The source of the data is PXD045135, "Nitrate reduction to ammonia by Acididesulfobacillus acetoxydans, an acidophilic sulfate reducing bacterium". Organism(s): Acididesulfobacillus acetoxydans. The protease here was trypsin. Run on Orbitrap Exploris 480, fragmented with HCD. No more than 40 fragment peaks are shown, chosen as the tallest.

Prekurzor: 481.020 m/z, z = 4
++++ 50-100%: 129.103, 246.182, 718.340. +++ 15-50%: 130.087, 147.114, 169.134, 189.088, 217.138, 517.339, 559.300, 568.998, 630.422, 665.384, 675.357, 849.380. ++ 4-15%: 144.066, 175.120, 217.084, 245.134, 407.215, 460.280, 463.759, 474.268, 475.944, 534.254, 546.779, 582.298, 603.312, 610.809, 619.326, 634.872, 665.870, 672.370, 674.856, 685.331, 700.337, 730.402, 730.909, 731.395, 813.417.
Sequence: DTSLRVPHGEAGKIVDVK, probability 0.99
Mods: none
Molecular formula: C83H141N25O27
Intensity explained: 45%
Backbone bonds with an ion: 9 of 17
Source protein: DNA-directed RNA polymerase subunit beta (rpoB, A0A8S0VVU2)
Position in protein: 778-795
Taxon: Acididesulfobacillus acetoxydans
Precursor neutral mass: 1920.051 Da
Annotation:
129.10  y1-H2O
246.18  y2
147.11  y1
130.09  y1-NH3
189.09  a2
569.00  y16^3+
559.30  b16^3+
675.36  b13^2+ iso1
674.86  b13^2+
610.81  b12^2+
460.28  y4
672.37  b6
546.78  b10^2+
731.40  b14^2+
582.30  b11^2+
217.08  b2